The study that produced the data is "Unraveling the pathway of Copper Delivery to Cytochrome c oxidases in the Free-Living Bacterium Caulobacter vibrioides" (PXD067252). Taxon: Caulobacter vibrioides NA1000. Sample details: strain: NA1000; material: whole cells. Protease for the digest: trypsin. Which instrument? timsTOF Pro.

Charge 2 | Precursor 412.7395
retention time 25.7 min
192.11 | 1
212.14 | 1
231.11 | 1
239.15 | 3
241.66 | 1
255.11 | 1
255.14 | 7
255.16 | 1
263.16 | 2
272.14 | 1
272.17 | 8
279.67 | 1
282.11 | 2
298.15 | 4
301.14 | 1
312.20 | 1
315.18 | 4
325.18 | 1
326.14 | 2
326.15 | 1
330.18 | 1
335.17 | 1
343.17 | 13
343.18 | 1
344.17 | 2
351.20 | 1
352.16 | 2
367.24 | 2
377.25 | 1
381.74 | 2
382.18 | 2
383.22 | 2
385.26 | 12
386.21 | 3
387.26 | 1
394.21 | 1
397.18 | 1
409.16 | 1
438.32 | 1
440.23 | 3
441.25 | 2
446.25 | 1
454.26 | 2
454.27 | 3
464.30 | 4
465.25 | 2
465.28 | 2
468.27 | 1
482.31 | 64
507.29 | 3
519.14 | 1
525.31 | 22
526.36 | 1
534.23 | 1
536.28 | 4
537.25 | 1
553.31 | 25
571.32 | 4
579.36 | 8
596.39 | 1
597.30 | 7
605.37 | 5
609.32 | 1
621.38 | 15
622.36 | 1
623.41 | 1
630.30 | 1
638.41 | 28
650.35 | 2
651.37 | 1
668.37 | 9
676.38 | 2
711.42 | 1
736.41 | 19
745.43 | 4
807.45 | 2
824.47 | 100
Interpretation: RGEPIPR
Conf.: 0.99
Elemental formula: C35H61N13O10
Calculated monoisotopic mass: 823.4664 Da
Error: -2.4 ppm
Share of listed intensity explained: 62%
Backbone bonds with an ion: 5 of 6
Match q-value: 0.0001
Order not fixed by the main ion series: G2-E3
Annotation: 241.66 y(4)^2, 255.14 y(2)-NH3, 272.17 y(2), 315.18 a(3), 326.14 b(3)-NH3, 343.17 b(3), 385.26 y(3), 440.23 b(4), 464.30 y(4)-H2O, 465.28 y(4)-NH3, 482.31 y(4), 525.31 a(5), 536.28 b(5)-NH3, 553.31 b(5), 650.35 b(6), 668.37 y(6), 824.47 prec